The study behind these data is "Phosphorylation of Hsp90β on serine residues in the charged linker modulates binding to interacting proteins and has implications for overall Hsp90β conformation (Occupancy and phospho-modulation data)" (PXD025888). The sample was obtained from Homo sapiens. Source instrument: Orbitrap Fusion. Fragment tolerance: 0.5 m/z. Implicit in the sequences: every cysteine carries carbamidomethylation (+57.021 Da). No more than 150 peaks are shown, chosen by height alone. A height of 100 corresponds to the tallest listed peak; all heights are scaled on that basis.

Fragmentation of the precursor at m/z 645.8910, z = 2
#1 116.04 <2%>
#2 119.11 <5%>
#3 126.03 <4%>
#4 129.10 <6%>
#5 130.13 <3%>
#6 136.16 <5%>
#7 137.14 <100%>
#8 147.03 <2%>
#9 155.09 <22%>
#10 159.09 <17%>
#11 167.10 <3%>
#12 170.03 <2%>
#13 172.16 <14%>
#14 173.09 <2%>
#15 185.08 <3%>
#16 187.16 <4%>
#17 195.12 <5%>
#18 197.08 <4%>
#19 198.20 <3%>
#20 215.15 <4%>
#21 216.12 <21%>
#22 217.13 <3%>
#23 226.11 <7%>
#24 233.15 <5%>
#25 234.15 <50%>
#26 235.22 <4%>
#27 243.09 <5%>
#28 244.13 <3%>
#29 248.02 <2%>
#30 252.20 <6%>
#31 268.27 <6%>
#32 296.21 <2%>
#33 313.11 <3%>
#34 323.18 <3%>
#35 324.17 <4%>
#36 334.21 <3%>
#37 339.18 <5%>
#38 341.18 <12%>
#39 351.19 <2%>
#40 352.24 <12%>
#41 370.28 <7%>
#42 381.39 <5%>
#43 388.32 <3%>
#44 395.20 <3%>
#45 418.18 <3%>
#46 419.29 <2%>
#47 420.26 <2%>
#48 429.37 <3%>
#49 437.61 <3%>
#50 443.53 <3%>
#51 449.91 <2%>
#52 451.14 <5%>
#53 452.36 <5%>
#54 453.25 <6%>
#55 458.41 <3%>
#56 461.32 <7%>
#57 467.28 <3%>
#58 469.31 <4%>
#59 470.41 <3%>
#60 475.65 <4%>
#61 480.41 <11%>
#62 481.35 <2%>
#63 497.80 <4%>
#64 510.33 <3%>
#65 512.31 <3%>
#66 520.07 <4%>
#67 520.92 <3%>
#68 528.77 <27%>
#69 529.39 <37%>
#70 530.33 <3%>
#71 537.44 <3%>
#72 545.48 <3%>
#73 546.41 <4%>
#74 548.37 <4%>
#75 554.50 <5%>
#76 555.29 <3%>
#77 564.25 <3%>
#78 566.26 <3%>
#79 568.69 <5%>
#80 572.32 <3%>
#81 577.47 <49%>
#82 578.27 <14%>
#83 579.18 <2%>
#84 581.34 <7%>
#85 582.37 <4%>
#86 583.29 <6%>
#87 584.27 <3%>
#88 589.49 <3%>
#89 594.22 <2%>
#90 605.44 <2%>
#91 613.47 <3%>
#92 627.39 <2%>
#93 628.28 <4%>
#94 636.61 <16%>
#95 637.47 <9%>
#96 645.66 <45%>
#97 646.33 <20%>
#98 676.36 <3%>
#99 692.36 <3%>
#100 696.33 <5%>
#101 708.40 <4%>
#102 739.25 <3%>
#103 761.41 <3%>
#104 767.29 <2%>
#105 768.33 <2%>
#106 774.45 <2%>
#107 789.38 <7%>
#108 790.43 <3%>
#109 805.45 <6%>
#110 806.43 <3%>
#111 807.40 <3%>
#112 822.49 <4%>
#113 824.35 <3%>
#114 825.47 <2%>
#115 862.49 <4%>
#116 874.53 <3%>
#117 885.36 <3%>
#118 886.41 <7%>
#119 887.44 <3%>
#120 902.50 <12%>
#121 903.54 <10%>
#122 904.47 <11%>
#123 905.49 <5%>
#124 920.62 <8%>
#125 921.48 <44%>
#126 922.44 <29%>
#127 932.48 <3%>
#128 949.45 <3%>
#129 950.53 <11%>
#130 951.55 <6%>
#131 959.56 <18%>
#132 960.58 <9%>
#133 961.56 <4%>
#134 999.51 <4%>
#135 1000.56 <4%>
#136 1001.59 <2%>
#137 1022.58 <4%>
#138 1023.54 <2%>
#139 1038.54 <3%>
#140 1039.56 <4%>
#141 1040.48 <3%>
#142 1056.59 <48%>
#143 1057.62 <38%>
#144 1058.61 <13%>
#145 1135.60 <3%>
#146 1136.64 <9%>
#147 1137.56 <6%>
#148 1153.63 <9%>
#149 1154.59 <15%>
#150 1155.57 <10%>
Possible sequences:
1. K(+8)PK(+8)PQINQWK(+8): firm
Calculated mass: 1289.7670 Da
Explained intensity: 43%
Protein match: RNA-binding protein 28 (RBM28, Q9NW13)
Residues: 696-705
Protein's organism: Homo sapiens
Neutral mass: 1289.767 Da
Identified fragments: 137.14 [y1-18], 155.09 [y1], 159.09 [W immonium], 216.12 [b2-18], 234.15 [b2], 323.18 [y2-18], 324.17 [y2-17], 341.18 [y2], 352.24 [b3-18], 370.28 [b3], 467.28 [b4], 469.31 [y3], 529.39 [y8(2+)], 566.26 [y4-17], 583.29 [y4], 584.27 [y4 M+1], 696.33 [y5], 708.40 [b6], 805.45 [b7-17], 822.49 [b7], 904.47 [y7-17], 905.49 [y7-17 M+1], 921.48 [y7], 922.44 [y7 M+1], 950.53 [b8], 951.55 [b8 M+1], 1057.62 [y8], 1058.61 [y8 M+1], 1136.64 [b9], 1154.59 [y9], 1155.57 [y9 M+1]